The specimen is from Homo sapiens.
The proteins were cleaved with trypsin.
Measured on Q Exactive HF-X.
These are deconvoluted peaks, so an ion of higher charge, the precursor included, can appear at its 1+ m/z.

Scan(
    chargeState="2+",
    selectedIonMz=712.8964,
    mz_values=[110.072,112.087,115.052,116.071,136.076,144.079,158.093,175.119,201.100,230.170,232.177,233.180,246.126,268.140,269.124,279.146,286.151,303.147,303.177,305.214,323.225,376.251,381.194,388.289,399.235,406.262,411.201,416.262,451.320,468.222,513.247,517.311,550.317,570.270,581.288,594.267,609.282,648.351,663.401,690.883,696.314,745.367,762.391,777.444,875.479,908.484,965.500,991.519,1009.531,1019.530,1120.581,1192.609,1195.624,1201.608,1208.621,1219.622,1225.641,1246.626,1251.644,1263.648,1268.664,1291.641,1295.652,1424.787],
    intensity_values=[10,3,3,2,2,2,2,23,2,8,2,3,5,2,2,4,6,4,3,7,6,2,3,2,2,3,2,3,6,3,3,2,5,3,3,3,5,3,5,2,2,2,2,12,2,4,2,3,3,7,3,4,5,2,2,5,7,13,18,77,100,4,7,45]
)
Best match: [TMTpro]-TGSLNMTLQR
Conf.: 99%
Chemical formula: C53[13C]7H106N16[15N]2O19S; Theoretical neutral mass: 1423.7778 Da; Error: +0.3 ppm; Cleavages seen: 8 of 9; Source protein: PDZ and LIM domain protein 5 (PDLIM5, Q96HC4); Taxon: Homo sapiens; Specificity: one end was not made by the enzyme; Order not shown by the fragments: G2-S3
Fragment assignments: {"175.119": "y_1", "303.177": "y_2", "416.262": "y_3", "517.311": "y_4", "648.351": "y_5", "762.391": "y_6", "875.479": "y_7", "1019.530": "y_9", "406.262": "b_1", "550.317": "b_3", "663.401": "b_4", "777.444": "b_5", "908.484": "b_6", "1009.531": "b_7", "158.093": "y_1-NH3", "286.151": "y_2-NH3", "399.235": "y_3-NH3", "745.367": "y_6-NH3", "991.519": "b_7-H2O", "1424.787": "p", "112.087": "imm R-NH3", "305.214": "tag ion"}